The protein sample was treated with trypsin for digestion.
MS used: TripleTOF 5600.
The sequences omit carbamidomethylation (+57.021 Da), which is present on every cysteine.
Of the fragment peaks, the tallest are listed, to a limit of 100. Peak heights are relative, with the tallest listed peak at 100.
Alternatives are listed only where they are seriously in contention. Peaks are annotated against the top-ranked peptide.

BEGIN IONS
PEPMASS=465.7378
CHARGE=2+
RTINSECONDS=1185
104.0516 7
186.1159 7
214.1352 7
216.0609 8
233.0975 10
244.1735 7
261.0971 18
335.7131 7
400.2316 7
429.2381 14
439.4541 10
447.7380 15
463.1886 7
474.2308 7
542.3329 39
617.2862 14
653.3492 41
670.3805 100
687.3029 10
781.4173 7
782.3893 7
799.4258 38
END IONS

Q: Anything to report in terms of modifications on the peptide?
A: None.

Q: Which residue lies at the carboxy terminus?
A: Lysine, symbol K.

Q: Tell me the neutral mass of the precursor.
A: It comes to 929.461 Da, via (m/z − 1.00728) × 2.

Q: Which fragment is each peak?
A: 429.24 [y4] | 542.33 [y5 +L] | 670.38 [y6 +Q] | 799.43 [y7 +E] | 687.30 [b6] | 653.35 [y6-NH3] | 781.42 [y7-H2O] | 782.39 [y7-NH3] | 233.10 [a2] | 104.05 [M immonium]

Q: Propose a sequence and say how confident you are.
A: MEQLANPK [0.99]

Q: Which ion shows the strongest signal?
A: What appears at m/z 670.3805 is y6, namely the last 6 residues (QLANPK), charge 1+.